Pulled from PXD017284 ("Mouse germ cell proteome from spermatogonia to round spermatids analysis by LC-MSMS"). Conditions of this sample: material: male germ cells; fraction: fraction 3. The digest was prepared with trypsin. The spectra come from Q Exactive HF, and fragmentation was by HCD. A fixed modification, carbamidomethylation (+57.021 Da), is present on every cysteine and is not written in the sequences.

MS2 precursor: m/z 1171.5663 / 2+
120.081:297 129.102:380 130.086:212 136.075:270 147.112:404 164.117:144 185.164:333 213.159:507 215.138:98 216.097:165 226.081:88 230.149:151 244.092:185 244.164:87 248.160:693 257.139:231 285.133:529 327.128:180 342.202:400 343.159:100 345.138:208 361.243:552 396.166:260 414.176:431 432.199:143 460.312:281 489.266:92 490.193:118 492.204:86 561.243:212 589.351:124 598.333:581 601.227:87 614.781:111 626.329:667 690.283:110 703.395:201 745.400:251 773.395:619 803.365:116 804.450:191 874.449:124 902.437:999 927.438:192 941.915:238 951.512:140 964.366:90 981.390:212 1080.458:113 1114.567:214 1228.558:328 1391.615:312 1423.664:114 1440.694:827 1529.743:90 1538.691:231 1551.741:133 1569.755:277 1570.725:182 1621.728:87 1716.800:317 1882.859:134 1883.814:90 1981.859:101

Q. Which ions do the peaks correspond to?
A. y1 +K 147.112; y2 +T 248.160; y3 +L 361.243; y4 +V 460.312; y5 +E 589.351; y6 +N 703.395; y7 +T 804.450; y8 +F 951.512; y9 +Y 1114.567; y12 +PND 1440.694; y13 +E 1569.755; y14 +F 1716.800; y15++ +H 927.438; b2 +VL 213.159; b3 +E 342.202; b4 +F 489.266; b5 +H 626.329; b6 +F 773.395; b7 +E 902.437; b10 +PND 1228.558; b10++ 614.781; b11 +Y 1391.615; b12 +F 1538.691; b15++ +TNE 941.915; y1-H2O 129.102; y1-NH3 130.086; y2-H2O 230.149; y12-NH3 1423.664; y13-H2O 1551.741; b13-H2O 1621.728; a2 185.164; a5 598.333; a6 745.400; internal LT 215.138; internal TN 216.097; internal NE-H2O 226.081; internal NE 244.092; internal FH-CO 257.139; internal FH 285.133; internal PND 327.128; internal NEV 343.159; internal TNE 345.138; internal EFH-H2O 396.166; internal EFH 414.176; internal FHF 432.199; internal PNDY 490.193; internal FTNE 492.204; internal EFHF 561.243; immonium F 120.081; immonium Y 136.075

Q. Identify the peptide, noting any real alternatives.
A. VLEFHFEPNDYFTNEVLTK
Reliability: 99%

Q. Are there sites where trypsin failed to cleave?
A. It has none.

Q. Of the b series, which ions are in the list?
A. b2, b3, b4, b5, b6, b7, b10, b11, b12 and b15.